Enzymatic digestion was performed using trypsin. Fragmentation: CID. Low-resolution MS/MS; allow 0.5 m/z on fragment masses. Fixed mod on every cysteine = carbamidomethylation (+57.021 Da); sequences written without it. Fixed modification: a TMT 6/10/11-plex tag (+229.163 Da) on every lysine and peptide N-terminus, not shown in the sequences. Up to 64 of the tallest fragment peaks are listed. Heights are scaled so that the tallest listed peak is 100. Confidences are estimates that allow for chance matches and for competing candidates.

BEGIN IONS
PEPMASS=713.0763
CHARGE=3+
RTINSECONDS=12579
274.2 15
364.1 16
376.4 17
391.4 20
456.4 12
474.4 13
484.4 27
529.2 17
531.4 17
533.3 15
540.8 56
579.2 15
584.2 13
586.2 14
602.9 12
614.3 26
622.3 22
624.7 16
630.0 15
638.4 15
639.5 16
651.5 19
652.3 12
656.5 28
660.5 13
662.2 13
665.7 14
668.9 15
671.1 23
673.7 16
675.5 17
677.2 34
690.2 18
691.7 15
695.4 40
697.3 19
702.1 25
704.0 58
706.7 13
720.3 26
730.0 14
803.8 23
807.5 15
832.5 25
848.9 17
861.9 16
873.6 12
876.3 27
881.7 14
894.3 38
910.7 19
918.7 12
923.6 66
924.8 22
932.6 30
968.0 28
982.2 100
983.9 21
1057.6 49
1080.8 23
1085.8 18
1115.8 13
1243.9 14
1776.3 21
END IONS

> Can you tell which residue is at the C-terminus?
That is arginine (R).

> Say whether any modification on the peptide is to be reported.
Yes. Present: oxidation on M11.

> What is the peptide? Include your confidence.
ILILVEGIYSM(ox)EGSIVR
Conf.: 99%

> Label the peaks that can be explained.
{"982.2": "b16^2", "923.6": "b15-18^2", "540.8": "b8^2", "1057.6": "y9", "894.3": "y8", "932.6": "b15^2", "876.3": "b14^2", "832.5": "b13^2 or y15-18^2", "1080.8": "b8", "910.7": "b6", "529.2": "y9^2", "531.4": "y5", "807.5": "y7", "274.2": "y2", "1243.9": "b9", "586.2": "y10^2", "660.5": "y6", "474.4": "y4", "456.4": "b2"}